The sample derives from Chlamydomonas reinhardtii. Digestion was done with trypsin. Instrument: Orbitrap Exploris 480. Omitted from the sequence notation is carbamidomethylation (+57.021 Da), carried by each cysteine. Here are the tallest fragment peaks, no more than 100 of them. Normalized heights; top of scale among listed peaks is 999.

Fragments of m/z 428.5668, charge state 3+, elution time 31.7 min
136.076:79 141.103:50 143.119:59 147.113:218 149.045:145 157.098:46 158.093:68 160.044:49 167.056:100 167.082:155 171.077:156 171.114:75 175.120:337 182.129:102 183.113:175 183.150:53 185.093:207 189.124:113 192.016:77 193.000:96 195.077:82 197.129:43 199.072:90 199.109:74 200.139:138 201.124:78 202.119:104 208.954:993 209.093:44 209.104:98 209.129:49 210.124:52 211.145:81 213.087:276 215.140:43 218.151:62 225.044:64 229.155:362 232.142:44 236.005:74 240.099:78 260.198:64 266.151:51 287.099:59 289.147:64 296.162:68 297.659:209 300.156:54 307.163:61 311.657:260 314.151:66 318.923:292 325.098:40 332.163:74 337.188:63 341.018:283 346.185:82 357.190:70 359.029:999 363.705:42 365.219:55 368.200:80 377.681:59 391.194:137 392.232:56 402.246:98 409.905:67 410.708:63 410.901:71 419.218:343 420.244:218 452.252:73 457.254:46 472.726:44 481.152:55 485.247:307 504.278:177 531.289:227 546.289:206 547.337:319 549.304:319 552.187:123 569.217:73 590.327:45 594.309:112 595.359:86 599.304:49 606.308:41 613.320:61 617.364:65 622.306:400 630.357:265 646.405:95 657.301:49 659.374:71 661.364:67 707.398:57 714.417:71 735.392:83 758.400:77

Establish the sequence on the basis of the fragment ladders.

The precursor at m/z 428.5668 with charge 3+ has a neutral mass of 1282.679 Da.

Beginning at water plus a proton (19.018), read the y ions from the C-terminus:
y1 147.113: +128.095 = K
y2 218.151: +71.038 = A
y3 365.219: +147.068 = F
y4 452.252: +87.033 = S
y5 549.304: +97.052 = P
From the final y ion to the full peptide (MH+): 734.38 = residues not identified by this step

b series, read from the N-terminus, starting from a proton (1.007):
b? 357.190: +356.183 = residues not identified by this step
b? 485.247: +128.057 = Q
b? 622.306: +137.059 = H
b? 735.392: +113.086 = L/I

What the steps support is <356.183>QHLPSFAK; they leave the rest open. L = Leu or Ile.

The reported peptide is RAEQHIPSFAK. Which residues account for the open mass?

Gap 356.183 -> RAE (356.181)
Calculated mass 1282.678 Da; observed 1282.679 Da.

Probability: 99%
Fragment annotation: {"147.113": "y1", "218.151": "y2", "365.219": "y3", "183.113": "y3++", "452.252": "y4", "549.304": "y5", "357.190": "b3", "485.247": "b4", "622.306": "b5", "311.657": "b5++", "735.392": "b6", "368.200": "b6++", "200.139": "y2-H2O", "201.124": "y2-NH3", "531.289": "y5-H2O", "266.151": "y5-H2O++", "457.254": "a4", "594.309": "a5", "707.398": "a6"}